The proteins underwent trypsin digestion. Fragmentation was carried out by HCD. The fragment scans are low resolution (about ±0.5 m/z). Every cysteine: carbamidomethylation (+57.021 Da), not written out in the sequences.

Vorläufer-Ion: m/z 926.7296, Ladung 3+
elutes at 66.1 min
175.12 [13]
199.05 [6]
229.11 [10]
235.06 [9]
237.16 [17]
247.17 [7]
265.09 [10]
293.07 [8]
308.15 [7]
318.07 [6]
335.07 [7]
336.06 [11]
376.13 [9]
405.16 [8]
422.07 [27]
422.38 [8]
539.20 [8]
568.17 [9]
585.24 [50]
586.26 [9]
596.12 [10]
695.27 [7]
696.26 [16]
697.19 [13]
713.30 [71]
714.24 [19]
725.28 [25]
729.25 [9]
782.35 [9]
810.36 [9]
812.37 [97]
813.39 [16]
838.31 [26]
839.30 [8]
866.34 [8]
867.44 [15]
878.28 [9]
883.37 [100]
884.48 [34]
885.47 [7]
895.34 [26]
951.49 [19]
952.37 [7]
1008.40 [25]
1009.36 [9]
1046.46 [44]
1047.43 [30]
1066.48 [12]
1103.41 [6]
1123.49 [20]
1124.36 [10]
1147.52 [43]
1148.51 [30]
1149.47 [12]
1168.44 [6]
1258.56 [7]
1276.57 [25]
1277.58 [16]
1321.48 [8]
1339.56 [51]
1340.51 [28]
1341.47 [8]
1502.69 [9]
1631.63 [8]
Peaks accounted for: none made
Best match: not identified